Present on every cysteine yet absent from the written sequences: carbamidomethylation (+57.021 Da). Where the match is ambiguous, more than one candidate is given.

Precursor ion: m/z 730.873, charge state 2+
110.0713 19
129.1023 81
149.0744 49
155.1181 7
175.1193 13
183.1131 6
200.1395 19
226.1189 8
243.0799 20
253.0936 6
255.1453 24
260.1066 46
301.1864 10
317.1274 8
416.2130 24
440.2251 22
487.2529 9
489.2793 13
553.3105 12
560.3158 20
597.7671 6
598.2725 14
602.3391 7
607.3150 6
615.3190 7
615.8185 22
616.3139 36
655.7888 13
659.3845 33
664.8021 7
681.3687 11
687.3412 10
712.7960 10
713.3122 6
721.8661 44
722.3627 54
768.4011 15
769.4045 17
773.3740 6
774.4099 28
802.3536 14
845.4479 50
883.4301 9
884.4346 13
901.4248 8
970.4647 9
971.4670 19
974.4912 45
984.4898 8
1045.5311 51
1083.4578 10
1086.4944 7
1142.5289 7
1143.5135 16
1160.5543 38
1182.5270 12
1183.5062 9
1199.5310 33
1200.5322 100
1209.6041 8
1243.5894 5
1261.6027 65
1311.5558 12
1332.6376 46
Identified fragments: 175.1193 -> y1; 489.2793 -> y4; 560.3158 -> y5; 659.3845 -> y6; 774.4099 -> y7; 845.4479 -> y8; 974.4912 -> y9; 1045.5311 -> y10; 1160.5543 -> y11; 1261.6027 -> y12; 1332.6376 -> y13; 200.1395 -> b2; 301.1864 -> b3; 416.2130 -> b4; 487.2529 -> b5; 802.3536 -> b8; 901.4248 -> b9; 1243.5894 -> y12-H2O; 183.1131 -> b2-NH3; 721.8661 -> parent-H2O 2+; 722.3627 -> parent-NH3 2+
Putative peptide: KATDAEADVASLNR 99%
Modified residues: none | Chemical formula: C59H101N19O24 | Calculated mass: 1459.7267 Da | Matched intensity: 44% | Backbone bonds with an ion: 11 of 13 | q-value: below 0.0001 | Stretches of unproven order: S11-N13

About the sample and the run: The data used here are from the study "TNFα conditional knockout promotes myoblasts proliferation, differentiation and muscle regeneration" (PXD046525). This one is from Mus musculus. Sample details: material: primary myoblasts; genotype: floxed control (Tnf flox); time: 2 days differentiation; extract: nuclear protein fraction. Digest: trypsin. Measured on Orbitrap Exploris 480 (HCD).